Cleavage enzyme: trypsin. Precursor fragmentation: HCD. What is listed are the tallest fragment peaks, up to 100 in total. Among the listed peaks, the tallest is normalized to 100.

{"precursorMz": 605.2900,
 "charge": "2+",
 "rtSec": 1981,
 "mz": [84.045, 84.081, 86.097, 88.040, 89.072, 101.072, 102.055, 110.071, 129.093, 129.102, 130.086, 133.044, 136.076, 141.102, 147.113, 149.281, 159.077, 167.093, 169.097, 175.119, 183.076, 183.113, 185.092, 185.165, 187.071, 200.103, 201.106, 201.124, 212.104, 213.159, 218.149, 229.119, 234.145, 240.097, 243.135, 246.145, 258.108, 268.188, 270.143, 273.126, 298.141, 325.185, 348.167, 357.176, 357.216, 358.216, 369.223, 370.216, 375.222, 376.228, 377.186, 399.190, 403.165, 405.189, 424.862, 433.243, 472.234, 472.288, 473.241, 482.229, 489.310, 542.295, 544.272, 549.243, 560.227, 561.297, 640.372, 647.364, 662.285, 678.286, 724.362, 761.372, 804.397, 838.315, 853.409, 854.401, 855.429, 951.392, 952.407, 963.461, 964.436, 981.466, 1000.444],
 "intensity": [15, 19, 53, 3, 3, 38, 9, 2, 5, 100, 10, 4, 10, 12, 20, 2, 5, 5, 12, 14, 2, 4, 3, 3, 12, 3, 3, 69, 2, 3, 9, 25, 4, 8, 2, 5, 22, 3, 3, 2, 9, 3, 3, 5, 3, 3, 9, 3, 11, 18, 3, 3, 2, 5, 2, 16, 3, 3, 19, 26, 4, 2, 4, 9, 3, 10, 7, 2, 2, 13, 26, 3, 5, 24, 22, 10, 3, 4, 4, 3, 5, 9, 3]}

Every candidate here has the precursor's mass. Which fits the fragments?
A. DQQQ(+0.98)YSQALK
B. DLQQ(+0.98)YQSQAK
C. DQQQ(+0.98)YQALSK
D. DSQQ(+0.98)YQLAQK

DLQQ(+0.98)YQSQAK, listed as B. Matched ions (b and y): 1 for A, 9 for B, 2 for C and 1 for D.

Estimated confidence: 0.99
Labelled peaks: immonium Q-NH3 = 84.045 | immonium K-NH3 = 84.081 | immonium L/I = 86.097 | a1+ = 88.040 | immonium Q = 101.072 | y1-H2O+ = 129.102 | y1-NH3+ = 130.086 | immonium Y = 136.076 | y1+ = 147.113 | a2+ = 201.124 | y2+ = 218.149 | b2+ = 229.119 | b3+ = 357.176 | y4+ = 433.243 | y8-H2O++ = 482.229 | y5-NH3+ = 544.272 | y5+ = 561.297 | y6+ = 724.362 | y7+ = 853.409 | y8-H2O+ = 963.461 | y8-NH3+ = 964.436 | y8+ = 981.466